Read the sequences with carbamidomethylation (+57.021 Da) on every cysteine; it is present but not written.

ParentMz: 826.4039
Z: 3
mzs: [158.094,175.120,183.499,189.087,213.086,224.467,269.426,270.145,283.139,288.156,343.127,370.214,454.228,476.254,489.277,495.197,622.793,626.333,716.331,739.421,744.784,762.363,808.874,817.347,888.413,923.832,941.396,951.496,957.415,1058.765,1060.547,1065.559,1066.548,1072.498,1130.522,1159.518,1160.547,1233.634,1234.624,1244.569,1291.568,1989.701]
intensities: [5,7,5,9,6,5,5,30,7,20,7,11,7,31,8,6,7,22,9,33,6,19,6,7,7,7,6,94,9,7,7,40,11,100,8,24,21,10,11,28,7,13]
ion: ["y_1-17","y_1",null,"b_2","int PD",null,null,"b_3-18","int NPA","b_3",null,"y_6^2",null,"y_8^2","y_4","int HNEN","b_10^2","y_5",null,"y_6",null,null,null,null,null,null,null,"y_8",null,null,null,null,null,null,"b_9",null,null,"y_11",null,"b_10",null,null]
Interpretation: TSVIWYHNENPANPDIHNTVR
ID confidence: 99%
Mods: none
Theoretical neutral mass: 2476.1884 Da
Precursor mass error: +0.6 ppm
Bonds covered: 9 of 20
Organism: Trichoplusia ni
Residues whose order the peaks leave open: T1-S2, I4-E9, P11-N13, P14-D15, N18-V20

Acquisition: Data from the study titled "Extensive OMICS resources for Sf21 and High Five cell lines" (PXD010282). The study's record names Spodoptera frugiperda and Trichoplusia ni. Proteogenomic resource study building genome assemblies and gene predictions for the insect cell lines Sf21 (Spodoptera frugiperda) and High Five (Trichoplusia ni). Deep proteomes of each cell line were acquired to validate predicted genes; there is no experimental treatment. enzyme=trypsin. Processing: isotope clusters collapsed and converted to charge 1; other peaks left as measured.